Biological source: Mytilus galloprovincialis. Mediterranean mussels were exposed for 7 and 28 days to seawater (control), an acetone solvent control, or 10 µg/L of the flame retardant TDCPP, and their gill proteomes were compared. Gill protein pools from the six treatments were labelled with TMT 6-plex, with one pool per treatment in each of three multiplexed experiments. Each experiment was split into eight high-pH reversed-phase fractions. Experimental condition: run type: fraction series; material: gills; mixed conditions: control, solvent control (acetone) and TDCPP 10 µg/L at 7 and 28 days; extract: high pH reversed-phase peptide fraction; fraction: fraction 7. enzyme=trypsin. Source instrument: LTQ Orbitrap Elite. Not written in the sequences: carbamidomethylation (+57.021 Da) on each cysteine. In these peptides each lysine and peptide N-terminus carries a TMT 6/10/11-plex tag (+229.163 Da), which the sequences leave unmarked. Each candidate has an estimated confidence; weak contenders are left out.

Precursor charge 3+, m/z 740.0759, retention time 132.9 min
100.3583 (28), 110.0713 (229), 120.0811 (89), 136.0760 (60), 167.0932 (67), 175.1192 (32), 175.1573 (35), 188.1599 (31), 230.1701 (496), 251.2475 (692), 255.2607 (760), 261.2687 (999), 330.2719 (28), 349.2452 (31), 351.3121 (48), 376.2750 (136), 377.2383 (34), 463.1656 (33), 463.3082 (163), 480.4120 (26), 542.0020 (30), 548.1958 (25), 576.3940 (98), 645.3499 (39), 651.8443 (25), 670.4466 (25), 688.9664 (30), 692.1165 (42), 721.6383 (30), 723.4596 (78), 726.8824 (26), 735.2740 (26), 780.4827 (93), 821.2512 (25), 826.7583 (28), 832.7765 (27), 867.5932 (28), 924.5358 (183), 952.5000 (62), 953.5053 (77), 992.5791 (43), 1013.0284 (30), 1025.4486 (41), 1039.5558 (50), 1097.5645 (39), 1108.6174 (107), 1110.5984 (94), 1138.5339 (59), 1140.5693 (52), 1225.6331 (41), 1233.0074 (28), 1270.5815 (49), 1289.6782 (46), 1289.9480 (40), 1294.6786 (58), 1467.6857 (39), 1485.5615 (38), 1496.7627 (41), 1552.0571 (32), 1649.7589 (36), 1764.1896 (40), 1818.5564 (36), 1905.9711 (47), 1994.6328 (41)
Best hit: FKQMDADGSGFLSK [99%]
Formula: C91[13C]12H163N20[15N]3O28S
Calculated mass: 2217.2072 Da
Explained intensity: 29%
Taxon: Mytilus galloprovincialis
Stretches of unproven order: K2-M4, G8-S9
Identified fragments:
- 120.0811: imm F
- 230.1701: tag ion
- 349.2452: a1+
- 376.2750: y1+
- 377.2383: b1+
- 463.3082: y2+
- 576.3940: y3+
- 723.4596: y4+
- 780.4827: y5+
- 924.5358: y7+
- 1039.5558: y8+
- 1108.6174: b5+
- 1110.5984: y9+
- 1225.6331: y10+
- 1294.6786: b7+
- 1467.6857: y12-NH3+